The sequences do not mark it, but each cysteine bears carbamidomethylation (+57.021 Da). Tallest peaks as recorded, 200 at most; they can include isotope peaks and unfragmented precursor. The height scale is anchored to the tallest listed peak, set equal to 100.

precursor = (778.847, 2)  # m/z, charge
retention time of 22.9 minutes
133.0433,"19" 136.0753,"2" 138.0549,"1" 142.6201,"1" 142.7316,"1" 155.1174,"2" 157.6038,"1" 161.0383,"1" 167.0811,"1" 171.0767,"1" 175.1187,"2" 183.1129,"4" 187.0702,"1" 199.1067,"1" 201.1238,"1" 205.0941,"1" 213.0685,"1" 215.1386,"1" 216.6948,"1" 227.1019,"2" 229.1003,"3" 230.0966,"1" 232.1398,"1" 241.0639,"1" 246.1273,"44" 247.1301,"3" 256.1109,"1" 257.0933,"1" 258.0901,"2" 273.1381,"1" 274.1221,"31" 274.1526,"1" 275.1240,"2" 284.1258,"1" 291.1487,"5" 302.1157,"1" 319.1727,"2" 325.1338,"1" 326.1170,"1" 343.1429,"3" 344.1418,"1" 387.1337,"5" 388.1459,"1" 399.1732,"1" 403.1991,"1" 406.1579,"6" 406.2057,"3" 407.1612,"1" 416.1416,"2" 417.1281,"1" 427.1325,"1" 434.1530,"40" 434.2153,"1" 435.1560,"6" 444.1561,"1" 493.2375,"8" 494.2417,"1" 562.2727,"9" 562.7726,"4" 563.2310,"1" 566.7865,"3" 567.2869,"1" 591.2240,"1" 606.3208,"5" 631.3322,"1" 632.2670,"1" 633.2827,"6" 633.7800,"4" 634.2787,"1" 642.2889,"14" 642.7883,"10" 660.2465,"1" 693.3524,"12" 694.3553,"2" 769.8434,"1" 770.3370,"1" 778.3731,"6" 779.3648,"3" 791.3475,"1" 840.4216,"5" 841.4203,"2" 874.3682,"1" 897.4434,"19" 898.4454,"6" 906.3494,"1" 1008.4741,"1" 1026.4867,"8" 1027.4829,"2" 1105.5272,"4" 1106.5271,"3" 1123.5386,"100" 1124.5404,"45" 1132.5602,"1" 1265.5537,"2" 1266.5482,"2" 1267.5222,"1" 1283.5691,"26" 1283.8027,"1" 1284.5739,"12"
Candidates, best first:
- CLCPEGFSLSSSGR (99%)
PTMs: only the fixed ones
Monoisotopic mass: 1555.6759 Da
Explained intensity: 91%
Species: Homo sapiens
Observed mass: 1555.679 Da
Explained peaks: [(133.04, "a1"), (175.12, "y1"), (183.11, "internal-SL-H2O"), (187.07, "internal-EG"), (199.11, "internal-PE-CO"), (201.12, "internal-SL"), (227.10, "internal-PE"), (230.10, "internal-CP-CO"), (232.14, "y2"), (246.13, "a2"), (247.13, "a2 M+1"), (256.11, "b2-H2O"), (258.09, "internal-CP"), (274.12, "b2"), (275.12, "b2 M+1"), (284.13, "internal-PEG"), (319.17, "y3"), (387.13, "internal-CPE"), (406.16, "a3"), (406.21, "y4"), (407.16, "a3 M+1"), (416.14, "b3-H2O"), (434.15, "b3"), (435.16, "b3 M+1"), (444.16, "internal-CPEG"), (493.24, "y5"), (494.24, "y5 M+1"), (562.27, "y11++"), (562.77, "y11++ M+1"), (606.32, "y6"), (633.28, "y12-H2O++"), (633.78, "y12-H2O++ M+1"), (634.28, "y12-H2O++ M+2"), (642.29, "y12++"), (642.79, "y12++ M+1"), (660.25, "b5"), (693.35, "y7"), (694.36, "y7 M+1"), (769.84, "precursor-H2O++"), (770.34, "precursor-NH3++"), (840.42, "y8"), (841.42, "y8 M+1"), (897.44, "y9"), (898.45, "y9 M+1"), (1008.47, "y10-H2O"), (1026.49, "y10"), (1027.48, "y10 M+1"), (1105.53, "y11-H2O"), (1106.53, "y11-H2O M+1"), (1123.54, "y11"), (1124.54, "y11 M+1"), (1265.55, "y12-H2O"), (1266.55, "y12-NH3"), (1283.57, "y12"), (1284.57, "y12 M+1")]

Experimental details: Organism of origin: Homo sapiens. Experimental condition: strain: HEK293T; material: recombinant protein purified from conditioned medium; genotype: wild type; protein: FBN1 C-terminal fragment. Cleavage enzyme: trypsin. Data were collected with HCD fragmentation on Q Exactive.